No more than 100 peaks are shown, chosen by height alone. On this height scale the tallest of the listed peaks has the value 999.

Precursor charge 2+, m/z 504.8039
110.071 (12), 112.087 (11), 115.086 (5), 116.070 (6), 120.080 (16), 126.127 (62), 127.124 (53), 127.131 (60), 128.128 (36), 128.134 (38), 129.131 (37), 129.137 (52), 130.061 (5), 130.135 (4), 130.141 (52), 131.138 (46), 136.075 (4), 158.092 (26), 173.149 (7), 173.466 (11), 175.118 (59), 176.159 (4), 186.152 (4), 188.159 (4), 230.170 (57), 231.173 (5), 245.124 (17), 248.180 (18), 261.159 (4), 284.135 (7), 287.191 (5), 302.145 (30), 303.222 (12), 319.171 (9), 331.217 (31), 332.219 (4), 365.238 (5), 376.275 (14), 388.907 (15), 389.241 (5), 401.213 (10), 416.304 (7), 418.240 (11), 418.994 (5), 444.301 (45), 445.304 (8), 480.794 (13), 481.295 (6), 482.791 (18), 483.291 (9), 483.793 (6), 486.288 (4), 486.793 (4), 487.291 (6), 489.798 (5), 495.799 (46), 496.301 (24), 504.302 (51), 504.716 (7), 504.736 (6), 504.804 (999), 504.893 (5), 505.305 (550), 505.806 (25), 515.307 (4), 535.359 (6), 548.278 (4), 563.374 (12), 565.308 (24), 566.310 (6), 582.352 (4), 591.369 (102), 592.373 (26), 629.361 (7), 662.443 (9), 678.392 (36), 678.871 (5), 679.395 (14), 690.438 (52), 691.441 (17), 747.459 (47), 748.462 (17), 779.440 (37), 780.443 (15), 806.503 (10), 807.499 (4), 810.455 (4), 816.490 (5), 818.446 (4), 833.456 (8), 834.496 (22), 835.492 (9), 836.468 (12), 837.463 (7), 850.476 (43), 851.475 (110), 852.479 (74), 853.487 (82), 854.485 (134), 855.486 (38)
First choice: [TMT6plex]-TLFVGSR, 99%
PTMs: a TMT 6/10/11-plex tag on the N-terminus
Calculated mass: 1007.5967 Da
Explained intensity: 76%
Cleavages seen: 6 of 6
From protein: Sidoreflexin (CTHT_0022300, G0S425)
Ion assignments: prec++ (504.804); prec++ iso1 (505.305); b3 (591.369); reporter (126.127); reporter (127.131); y1 (175.118); intact tag (230.170); reporter (127.124); reporter (130.141); b4 (690.438); reporter (129.137); b5 (747.459); prec-H2O++ (495.799); reporter (131.138); b2 (444.301); reporter (128.134); reporter (129.131); reporter (128.128); y6 (678.392); b1 (331.217); y3-NH3 (302.145); b3 iso1 (592.373); y1-NH3 (158.092); prec++ iso2 (505.806); prec-H2O++ iso1 (496.301); y5 (565.308); b6 (834.496); b5 iso1 (748.462); y2-NH3 (245.124); b4 iso1 (691.441); imm(F) (120.080); y6 iso1 (679.395); a3 (563.374); a1 (303.222); imm(R-NH3) (112.087); y4 (418.240); y4-NH3 (401.213); b6 iso1 (835.492); a4 (662.443); y3 (319.171); b2 iso1 (445.304); a2 (416.304); y5 iso1 (566.310); intact tag iso1 (231.173); y5-NH3 (548.278); int(LF) (261.159); reporter (130.135); b1 iso1 (332.219)

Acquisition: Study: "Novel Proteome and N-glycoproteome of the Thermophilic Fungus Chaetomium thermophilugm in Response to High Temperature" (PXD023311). organism=Thermochaetoides thermophila. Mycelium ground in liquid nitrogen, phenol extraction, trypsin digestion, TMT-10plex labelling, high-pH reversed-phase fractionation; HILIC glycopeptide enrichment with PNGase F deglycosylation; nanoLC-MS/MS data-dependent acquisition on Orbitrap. Conditions of this sample: strain: CGMCC 3.17990; material: mycelium; medium: CCM medium; time: 3 days growth; temperature: 30, 50 and 55 °C mixed in one TMT set; fraction: 17. Proteolysis: trypsin. Instrument: Q Exactive Plus; fragmentation: HCD.